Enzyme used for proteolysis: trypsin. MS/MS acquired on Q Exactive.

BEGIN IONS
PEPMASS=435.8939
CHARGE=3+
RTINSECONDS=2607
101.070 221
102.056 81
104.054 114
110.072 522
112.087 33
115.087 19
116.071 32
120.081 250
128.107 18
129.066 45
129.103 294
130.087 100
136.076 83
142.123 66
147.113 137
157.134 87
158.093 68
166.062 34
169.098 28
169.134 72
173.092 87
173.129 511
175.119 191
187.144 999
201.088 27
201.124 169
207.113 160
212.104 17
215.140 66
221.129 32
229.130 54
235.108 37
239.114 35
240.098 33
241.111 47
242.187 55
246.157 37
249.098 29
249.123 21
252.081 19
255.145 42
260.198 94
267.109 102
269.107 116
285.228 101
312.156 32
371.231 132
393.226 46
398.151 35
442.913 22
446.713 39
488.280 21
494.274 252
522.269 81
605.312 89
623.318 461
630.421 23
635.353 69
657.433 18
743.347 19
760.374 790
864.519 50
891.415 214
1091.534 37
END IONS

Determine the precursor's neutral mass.
1304.660 Da, i.e. (m/z − 1.00728) × 3.

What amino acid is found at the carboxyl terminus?
Arginine [R].

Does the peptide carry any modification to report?
No.

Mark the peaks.
y1+ 175.12, y2+ 246.16, y3+ 393.23, y4+ 494.27, y5+ 623.32, y6+ 760.37, y7+ 891.42, y9+ 1091.53, b2+ 215.14, y1-NH3+ 158.09, y2-NH3+ 229.13, y5-H2O+ 605.31, y6-NH3+ 743.35, a2+ 187.14, int LS-CO 173.13, int LS 201.12, int TF-CO 221.13, int HE-CO 239.11, int MH-CO 241.11, int HE-H2O 249.10, int TF 249.12, int HE 267.11, int MH 269.11, int MHE 398.15, Imm-E 102.06, Imm-M 104.05, Imm-H 110.07, Imm-R-NH3 112.09, Imm-F 120.08

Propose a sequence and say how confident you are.
TLSLMHETFAR, 99%

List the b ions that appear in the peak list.
b2.

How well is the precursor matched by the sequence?
With a calculated m/z of 435.8922, the error comes to +3.9 ppm.

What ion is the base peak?
The ion at m/z 187.144 is a2+, corresponding to the first 2 residues (TL), charge 1+, minus CO.